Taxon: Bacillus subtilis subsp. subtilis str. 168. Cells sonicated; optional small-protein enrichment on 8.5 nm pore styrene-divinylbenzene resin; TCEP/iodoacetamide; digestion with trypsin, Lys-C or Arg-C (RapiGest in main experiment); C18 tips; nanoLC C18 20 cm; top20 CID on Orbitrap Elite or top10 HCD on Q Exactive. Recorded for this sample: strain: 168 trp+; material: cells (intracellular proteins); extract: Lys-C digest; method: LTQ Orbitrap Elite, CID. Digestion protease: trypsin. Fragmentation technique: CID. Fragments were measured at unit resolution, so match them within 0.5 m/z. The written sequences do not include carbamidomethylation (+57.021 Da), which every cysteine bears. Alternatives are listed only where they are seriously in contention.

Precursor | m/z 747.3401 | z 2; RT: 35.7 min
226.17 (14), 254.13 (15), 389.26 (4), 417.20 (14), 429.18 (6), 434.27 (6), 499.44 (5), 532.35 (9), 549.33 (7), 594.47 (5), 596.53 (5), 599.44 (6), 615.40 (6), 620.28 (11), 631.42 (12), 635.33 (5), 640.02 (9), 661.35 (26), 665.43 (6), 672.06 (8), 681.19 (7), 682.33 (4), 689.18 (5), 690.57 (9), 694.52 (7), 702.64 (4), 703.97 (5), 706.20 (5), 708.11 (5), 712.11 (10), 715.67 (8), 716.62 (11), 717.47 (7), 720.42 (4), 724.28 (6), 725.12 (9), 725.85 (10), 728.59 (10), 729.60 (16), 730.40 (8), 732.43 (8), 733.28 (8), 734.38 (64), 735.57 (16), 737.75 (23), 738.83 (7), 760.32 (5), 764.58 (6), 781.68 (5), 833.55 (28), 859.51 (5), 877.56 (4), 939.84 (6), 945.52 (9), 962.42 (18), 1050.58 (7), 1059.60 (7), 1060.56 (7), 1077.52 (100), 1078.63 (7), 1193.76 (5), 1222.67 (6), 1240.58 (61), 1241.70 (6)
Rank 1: (+26.02)-NLYDEVNADESAK
Confidence: 85%
Other candidates: none close
Modified residues: an acetaldehyde adduct on the N-terminus; Calculated mass: 1492.6682 Da; Matched intensity: 57%; Bond coverage: 8 of 12; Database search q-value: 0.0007; Protein match: UPF0342 protein YheA (yheA, O07542); Organism: Bacillus subtilis; Neutral mass: 1492.666 Da
Fragment matches: 226.17 = a_2; 254.13 = b_2; 389.26 = a_3; 434.27 = y_4; 532.35 = b_4; 549.33 = y_5; 620.28 = y_6; 661.35 = b_5; 732.43 = a_6; 734.38 = y_7; 735.57 = y_7 13C; 760.32 = b_6; 833.55 = y_8; 945.52 = b_8; 962.42 = y_9; 1059.60 = y_10-H2O; 1077.52 = y_10; 1078.63 = y_10 13C; 1222.67 = y_11-H2O; 1240.58 = y_11; 1241.70 = y_11 13C